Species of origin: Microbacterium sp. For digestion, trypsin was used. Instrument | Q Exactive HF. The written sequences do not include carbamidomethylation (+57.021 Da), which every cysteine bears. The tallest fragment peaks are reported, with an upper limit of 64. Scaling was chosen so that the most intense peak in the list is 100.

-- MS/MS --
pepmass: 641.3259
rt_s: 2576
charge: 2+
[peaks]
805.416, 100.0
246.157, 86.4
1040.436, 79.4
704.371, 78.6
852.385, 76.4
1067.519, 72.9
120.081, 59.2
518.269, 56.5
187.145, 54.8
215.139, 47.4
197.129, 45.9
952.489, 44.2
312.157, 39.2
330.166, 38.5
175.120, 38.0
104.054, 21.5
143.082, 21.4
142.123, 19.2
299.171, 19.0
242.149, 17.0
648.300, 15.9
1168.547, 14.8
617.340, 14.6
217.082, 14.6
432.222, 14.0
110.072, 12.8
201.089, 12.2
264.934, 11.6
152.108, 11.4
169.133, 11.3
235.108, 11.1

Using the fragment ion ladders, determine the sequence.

Given a precursor m/z of 641.3259 and a charge of 2+, the neutral mass equals 1280.637 Da.

y series (read from the C-terminus; start 19.018, water plus a proton):
y1 175.120: +156.102 = R
y? 518.269: +343.149 = a gap that this step does not resolve
y? 617.340: +99.071 = V
y? 704.371: +87.031 = S
y? 805.416: +101.045 = T
y? 952.489: +147.073 = F
y? 1067.519: +115.030 = D
y? 1168.547: +101.028 = T
Final y -> MH+: 113.10 = L/I

b series, read from the N-terminus, starting from a proton (1.007):
b2 215.139: +214.132 = a gap (could be L/I + T, in either order)
b3 330.166: +115.027 = D

From these steps alone: LTDFTSV[gap 343.149]R. I and L are not distinguished.

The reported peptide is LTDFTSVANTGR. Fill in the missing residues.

- ANTG: calculated 343.149, observed 343.149
Peptide mass: 1280.636 Da (calculated).

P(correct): 0.99
Assignments:
* 120.081 = imm(F)
* 175.120 = y1
* 187.145 = a2
* 197.129 = b2-H2O
* 215.139 = b2
* 217.082 = int(TD)
* 312.157 = b3-H2O
* 330.166 = b3
* 518.269 = y5
* 617.340 = y6
* 704.371 = y7
* 805.416 = y8
* 952.489 = y9
* 1067.519 = y10
* 1168.547 = y11
Likely interfering peptide: AAVGMGFTDADAR [z=2] - b2 143.082, b3 242.149, y2 246.157, b4 299.171, y4 432.222, y6 648.300, y8 852.385